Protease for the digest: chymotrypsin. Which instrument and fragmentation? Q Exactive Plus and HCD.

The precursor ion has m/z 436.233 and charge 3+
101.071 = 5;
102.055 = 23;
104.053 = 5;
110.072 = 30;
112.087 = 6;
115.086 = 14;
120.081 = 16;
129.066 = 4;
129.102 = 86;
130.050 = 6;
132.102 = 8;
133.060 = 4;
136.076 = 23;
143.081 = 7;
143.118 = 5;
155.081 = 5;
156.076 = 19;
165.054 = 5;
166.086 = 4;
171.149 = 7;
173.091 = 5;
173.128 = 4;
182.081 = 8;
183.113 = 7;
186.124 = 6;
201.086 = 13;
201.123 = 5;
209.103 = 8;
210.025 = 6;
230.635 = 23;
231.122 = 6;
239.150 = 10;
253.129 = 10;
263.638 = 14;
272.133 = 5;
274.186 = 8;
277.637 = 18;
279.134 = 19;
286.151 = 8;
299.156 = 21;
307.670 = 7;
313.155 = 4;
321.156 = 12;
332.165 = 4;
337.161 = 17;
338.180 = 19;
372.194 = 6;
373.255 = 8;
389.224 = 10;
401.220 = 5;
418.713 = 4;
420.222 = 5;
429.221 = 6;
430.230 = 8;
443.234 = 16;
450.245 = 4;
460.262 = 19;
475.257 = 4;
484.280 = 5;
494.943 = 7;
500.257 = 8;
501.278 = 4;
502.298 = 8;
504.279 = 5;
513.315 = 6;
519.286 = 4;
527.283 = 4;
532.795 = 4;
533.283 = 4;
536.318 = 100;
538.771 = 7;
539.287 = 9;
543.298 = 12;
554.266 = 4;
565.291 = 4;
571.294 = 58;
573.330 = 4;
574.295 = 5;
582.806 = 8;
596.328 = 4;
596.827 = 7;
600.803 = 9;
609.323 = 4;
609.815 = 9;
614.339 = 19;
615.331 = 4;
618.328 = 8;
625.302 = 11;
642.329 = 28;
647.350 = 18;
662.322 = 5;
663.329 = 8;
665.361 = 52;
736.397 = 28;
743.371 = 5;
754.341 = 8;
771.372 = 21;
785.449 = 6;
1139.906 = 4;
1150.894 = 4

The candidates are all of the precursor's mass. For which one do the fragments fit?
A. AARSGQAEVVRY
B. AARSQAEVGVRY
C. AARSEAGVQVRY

Answer: A, AARSGQAEVVRY.

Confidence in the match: 0.99
Fragment matches:
Q immonium 101.07
E immonium 102.06
R-NH3 immonium 112.09
a2 115.09
Y immonium 136.08
b2 143.08
AE-CO internal 173.09
y1 182.08
AE internal 201.09
b6-NH3^2 277.64
b6^2 286.15
b7-NH3^2 313.16
y2-NH3 321.16
y2 338.18
y3-NH3 420.22
RSGQ internal 429.22
precursor-H2O^3 430.23
b5 443.23
y4-NH3 519.29
y4 536.32
a6 543.30
b6-NH3 554.27
b6 571.29
y10-NH3^2 574.30
y10^2 582.81
y11-H2O^2 609.32
y11-NH3^2 609.82
a7 614.34
y11^2 618.33
b7-NH3 625.30
b7 642.33
y5-H2O 647.35
y5 665.36
y6 736.40
b8-NH3 754.34
b8 771.37